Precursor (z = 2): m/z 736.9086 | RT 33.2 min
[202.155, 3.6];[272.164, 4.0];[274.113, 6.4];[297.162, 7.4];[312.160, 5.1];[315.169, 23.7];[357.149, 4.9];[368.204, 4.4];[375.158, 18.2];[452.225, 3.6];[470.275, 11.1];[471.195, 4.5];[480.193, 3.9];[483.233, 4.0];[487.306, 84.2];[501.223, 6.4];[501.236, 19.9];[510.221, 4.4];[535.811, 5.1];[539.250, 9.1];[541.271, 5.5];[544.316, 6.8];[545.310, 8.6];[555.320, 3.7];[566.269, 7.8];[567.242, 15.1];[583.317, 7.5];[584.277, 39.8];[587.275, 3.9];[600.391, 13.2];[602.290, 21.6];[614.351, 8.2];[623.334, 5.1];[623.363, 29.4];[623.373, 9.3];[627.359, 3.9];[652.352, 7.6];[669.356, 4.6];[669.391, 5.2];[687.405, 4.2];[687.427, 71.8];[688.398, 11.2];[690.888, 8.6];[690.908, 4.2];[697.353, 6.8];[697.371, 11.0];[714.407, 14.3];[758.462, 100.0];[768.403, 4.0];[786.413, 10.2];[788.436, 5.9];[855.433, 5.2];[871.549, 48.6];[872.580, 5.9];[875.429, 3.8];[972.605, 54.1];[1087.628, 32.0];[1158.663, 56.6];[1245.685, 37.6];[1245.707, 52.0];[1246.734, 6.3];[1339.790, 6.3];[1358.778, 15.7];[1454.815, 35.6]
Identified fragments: 487.306 y4, 600.391 y5, 687.427 y6, 758.462 y7, 871.549 y8, 972.605 y9, 1087.628 y10, 544.316 y10++, 1158.663 y11, 1245.685 y12, 1358.778 y13, 315.169 b3, 501.236 b5, 602.290 b6, 786.413 b8, 470.275 y4-NH3, 535.811 y10-NH3++, 614.351 y12-H2O++, 297.162 b3-H2O, 368.204 b4-H2O, 483.233 b5-H2O, 584.277 b6-H2O, 697.353 b7-H2O, 768.403 b8-H2O, 855.433 b9-H2O, 272.164 LSA internal, 375.158 SADT internal
First choice: (+57.02)-GLSADTIASLPSKR (85%)
Modifications: carbamidomethylation on the N-terminus | Calculated monoisotopic mass: 1471.7995 Da | Precursor error: +2.2 ppm | Matched intensity: 68% | Cleavages seen: 10 of 13 | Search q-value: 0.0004 | Measured neutral mass: 1471.803 Da | Residues the ladder does not order: P11-R14

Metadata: Taxonomy: Arabidopsis thaliana. Sample details: material: seedlings; time: 10 days; extract: anti-GFP immunoprecipitation. Protein digestion was performed with trypsin. Note that the data were acquired on timsTOF Pro with CID fragmentation.